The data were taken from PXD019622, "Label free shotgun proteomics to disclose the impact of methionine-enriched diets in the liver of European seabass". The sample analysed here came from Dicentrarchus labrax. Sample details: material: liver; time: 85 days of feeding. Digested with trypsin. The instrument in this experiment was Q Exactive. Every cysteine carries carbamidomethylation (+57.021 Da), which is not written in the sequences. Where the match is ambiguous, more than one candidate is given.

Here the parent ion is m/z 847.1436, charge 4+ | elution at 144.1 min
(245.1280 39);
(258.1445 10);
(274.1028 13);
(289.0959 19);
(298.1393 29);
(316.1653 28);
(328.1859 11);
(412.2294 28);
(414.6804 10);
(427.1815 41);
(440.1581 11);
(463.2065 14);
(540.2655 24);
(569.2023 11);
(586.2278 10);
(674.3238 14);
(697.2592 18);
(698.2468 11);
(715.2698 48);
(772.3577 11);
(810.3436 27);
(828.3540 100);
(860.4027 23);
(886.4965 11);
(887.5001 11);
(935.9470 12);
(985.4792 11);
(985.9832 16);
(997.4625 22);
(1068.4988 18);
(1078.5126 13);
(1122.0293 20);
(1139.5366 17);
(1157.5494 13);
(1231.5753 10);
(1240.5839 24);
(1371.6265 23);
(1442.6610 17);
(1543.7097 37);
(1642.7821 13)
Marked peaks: 412.2294 y3; 674.3238 y5; 860.4027 y6; 997.4625 y7; 1068.4988 y8; 1139.5366 y9; 1240.5839 y10; 1371.6265 y11; 1442.6610 y12; 1543.7097 y13; 772.3577 y13++; 1642.7821 y14; 935.9470 y16++; 985.4792 y17++; 1078.5126 y19++; 1122.0293 y20++; 1157.5494 y21++; 289.0959 b2; 586.2278 b5; 715.2698 b6; 828.3540 b7; 258.1445 y2-NH3; 440.1581 b4-NH3; 569.2023 b5-NH3; 697.2592 b6-H2O; 698.2468 b6-NH3; 810.3436 b7-H2O; 245.1280 int(PF); 274.1028 int(SGE); 298.1393 int(PAE); 316.1653 int(PFA); 328.1859 int(VDL); 427.1815 int(PAEE); 540.2655 int(PAEEL); 985.9832 y17++ iso1
Proposed peptides:
1. QCPAEELPFASGEVDLVTAMTAAHWFDHQK | high
Modified residues: only the fixed ones; Formula: C150H221N39O47S2; Calculated monoisotopic mass: 3384.5543 Da; Share of listed intensity explained: 93%; Bonds covered: 20 of 29; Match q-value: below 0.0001; Protein match: Si:ch211-93g23.2 (A0A8C4IUB3); Location: 91-120; Measured neutral mass: 3384.545 Da; Order not fixed by the main ion series: Q1-C2, P3-E5, P8-F9, G12-E13, D15-L16, F26-D27, H28-K30